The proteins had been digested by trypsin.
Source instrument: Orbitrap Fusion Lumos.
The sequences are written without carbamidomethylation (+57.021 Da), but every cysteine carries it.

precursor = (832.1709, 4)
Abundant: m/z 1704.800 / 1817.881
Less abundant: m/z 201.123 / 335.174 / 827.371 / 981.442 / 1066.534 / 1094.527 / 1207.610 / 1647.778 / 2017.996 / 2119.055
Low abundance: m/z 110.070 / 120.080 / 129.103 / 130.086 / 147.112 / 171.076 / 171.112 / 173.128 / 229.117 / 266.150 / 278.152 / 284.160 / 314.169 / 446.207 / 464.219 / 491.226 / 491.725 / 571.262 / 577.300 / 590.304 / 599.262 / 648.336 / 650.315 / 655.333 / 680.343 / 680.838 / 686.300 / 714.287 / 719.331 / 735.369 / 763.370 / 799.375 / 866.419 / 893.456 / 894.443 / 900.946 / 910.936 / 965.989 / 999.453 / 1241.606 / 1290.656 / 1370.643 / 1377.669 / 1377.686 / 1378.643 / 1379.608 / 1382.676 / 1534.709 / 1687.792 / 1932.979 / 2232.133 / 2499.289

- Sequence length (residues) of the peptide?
  Peptide length = 30 residues.

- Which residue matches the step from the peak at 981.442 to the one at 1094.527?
  Spacing 113.085 -> leucine or isoleucine (L/I), residue mass 113.084.

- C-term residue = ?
  Lysine, i.e. K.

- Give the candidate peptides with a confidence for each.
  DISM(ox)NHLPGLLTSLLGLRPECEQSALEGMK (very strong, 98%)

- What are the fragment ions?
  110.07: imm(H)
129.10: y1-H2O
130.09: y1-NH3
147.11: y1
171.11: int(GL)
201.12: a2
229.12: b2
278.15: y2
314.17: int(ALE)
335.17: y3
446.21: y4-H2O
464.22: y4
491.23: b9++
577.30: y5
648.34: y6
714.29: b6
735.37: y7
763.37: b7-CH4SO
799.38: a7
827.37: b7
965.99: y17++
981.44: b9
1066.53: a10
1094.53: b10
1207.61: b11
1290.66: b12-H2O
1377.69: b13-H2O
1647.78: y14
1704.80: y15
1817.88: y16
2018.00: y18
2119.06: y19
2232.13: y20
2499.29: y23

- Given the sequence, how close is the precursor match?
  The deviation from the calculated m/z of 832.1702 is +0.9 ppm.

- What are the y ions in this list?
  y1, y2, y3, y4, y5, y6, y7, y14, y15, y16, y17, y18, y19, y20 and y23.

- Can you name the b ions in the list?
  b2, b6, b7, b9, b10 and b11.